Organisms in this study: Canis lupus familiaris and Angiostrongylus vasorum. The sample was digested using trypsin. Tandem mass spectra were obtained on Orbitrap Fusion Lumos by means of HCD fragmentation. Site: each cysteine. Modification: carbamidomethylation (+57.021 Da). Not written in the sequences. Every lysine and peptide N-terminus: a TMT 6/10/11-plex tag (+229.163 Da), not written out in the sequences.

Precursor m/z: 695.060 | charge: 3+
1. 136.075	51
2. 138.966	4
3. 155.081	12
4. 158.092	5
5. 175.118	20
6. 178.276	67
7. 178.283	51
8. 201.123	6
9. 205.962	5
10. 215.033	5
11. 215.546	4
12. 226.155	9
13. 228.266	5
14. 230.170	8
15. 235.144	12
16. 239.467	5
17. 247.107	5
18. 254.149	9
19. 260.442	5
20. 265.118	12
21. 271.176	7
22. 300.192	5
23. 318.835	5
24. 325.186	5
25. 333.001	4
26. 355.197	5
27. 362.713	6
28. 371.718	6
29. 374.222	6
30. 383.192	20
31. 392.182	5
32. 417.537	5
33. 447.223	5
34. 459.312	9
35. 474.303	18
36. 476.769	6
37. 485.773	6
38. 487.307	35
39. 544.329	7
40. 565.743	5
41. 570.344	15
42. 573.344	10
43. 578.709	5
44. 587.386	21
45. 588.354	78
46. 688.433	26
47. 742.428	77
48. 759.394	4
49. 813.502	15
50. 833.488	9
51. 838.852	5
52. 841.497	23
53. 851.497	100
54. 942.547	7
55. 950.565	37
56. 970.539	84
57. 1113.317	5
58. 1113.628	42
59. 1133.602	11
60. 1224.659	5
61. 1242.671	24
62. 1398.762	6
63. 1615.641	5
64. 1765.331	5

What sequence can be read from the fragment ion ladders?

Precursor m/z 695.060, charge 3+, neutral mass 2082.158 Da.

The y series goes from the C-terminus, and its starting value is water plus a proton (19.018):
y1 175.118: +156.100 = R
y? 474.303: +299.185 = an unassigned stretch
y? 587.386: +113.083 = L/I
y? 688.433: +101.047 = T
y? 851.497: +163.064 = Y
y? 950.565: +99.068 = V
y? 1113.628: +163.063 = Y
y? 1242.671: +129.043 = E
y? 1398.762: +156.091 = a mass that would fit R, or G + V
Last y ion to MH+: 684.40 = an unassigned stretch

Beginning at a proton (1.007), read the b ions from the N-terminus:
b2 374.222: +373.215 = a mass that would fit G + S, after taking off the terminal +229.16
b3 487.307: +113.085 = L/I
b4 588.354: +101.047 = T
b6 742.428: +154.074 = a mass that would fit G + P
b7 841.497: +99.069 = V
b8 970.539: +129.042 = E
b9 1133.602: +163.063 = Y

From b 588.354, y 1398.762 and the neutral mass: 97.06 = P
From b 742.428, y 1398.762 and the neutral mass: 57.02 = G

These steps get as far as {373.215}LTPGVEYVYTL{299.185}R, leaving the gaps open. L is written for L/I.

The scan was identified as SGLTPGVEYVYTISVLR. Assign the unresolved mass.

373.215 Da is (+229.16)-SG, whose residues add up to 373.216.
299.185 Da is SVL, whose residues add up to 299.185.
Calculated mass 2082.156 Da; observed 2082.158 Da.

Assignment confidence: confident, 99%
Marked peaks: 175.118 -> y1 +R | 474.303 -> y4 +SVL | 587.386 -> y5 +I | 688.433 -> y6 +T | 851.497 -> y7 +Y | 950.565 -> y8 +V | 1113.628 -> y9 +Y | 1242.671 -> y10 +E | 1398.762 -> y12 +GV | 374.222 -> b2 +SG | 487.307 -> b3 +L | 588.354 -> b4 +T | 742.428 -> b6 +PG | 841.497 -> b7 +V | 970.539 -> b8 +E | 1133.602 -> b9 +Y | 158.092 -> y1-NH3 | 271.176 -> y2-NH3 | 833.488 -> y7-H2O | 1224.659 -> y10-H2O | 570.344 -> b4-H2O | 459.312 -> a3 | 813.502 -> a7 | 942.547 -> a8 | 155.081 -> int(PG) | 201.123 -> int(IS) | 247.107 -> int(YT-H2O) | 254.149 -> int(PGV) | 265.118 -> int(YT) | 300.192 -> int(ISV) | 355.197 -> int(TPGV) | 383.192 -> int(PGVE) | 392.182 -> int(VEY) | 136.075 -> imm(Y) | 230.170 -> whole tag